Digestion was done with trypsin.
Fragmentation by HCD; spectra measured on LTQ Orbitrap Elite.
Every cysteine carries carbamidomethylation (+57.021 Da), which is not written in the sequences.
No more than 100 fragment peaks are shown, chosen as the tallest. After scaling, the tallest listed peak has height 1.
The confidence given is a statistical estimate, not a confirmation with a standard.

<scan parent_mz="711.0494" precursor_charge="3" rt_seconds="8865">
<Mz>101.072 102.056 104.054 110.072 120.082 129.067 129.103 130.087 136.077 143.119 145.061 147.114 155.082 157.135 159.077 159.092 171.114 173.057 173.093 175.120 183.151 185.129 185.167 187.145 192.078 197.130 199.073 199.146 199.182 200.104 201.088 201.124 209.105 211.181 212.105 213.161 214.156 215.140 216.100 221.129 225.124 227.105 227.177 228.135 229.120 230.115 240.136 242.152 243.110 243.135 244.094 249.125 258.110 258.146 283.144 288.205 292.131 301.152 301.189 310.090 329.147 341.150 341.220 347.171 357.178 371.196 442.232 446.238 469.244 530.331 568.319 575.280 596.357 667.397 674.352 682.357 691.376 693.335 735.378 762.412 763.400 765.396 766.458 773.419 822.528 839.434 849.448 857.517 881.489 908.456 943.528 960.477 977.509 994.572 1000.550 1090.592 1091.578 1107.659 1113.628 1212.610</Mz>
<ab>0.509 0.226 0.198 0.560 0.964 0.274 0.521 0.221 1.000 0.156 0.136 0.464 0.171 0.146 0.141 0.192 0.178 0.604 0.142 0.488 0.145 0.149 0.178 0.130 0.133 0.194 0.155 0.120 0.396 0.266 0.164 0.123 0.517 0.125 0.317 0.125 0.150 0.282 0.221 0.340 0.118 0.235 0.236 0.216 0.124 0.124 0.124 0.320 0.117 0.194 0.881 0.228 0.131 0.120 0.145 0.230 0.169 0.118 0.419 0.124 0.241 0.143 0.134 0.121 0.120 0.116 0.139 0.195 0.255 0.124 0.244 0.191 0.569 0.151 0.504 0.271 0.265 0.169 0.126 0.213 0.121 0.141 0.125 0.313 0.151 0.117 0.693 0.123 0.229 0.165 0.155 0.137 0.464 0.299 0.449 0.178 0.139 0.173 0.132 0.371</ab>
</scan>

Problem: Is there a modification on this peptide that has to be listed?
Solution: No, none to report.

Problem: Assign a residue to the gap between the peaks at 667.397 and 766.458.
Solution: The match is valine (V): gap 99.061, residue mass 99.068.

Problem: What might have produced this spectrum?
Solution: DGAIQTFYQIIDVHGNVLK
Estimated confidence: 99%
Other candidates: nothing close

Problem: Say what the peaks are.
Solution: y1 +K (147.114) | y5 (530.331) | y6 +H (667.397) | y7 +V (766.458) | y8 +D (881.489) | y9 +I (994.572) | y10 +I (1107.659) | b2 +DG (173.057) | b3 +A (244.094) | b4 +I (357.178) | y1-H2O (129.103) | y1-NH3 (130.087) | y12-NH3++ (691.376) | a2 (145.061) | a3 (216.100) | internal-GAI (242.152) | imm Q (101.072) | imm H (110.072) | imm F (120.082) | imm Y (136.077)
Likely also present: AGAELQSATSAAVSR/2 at m/z 709.87, with b2 (129.067) | y1 (175.120) | b3 (200.104) | b4 (329.147) | b5 (442.232) | y8 (762.412) | y9 (849.448) | y10 (977.509) | y11 (1090.592)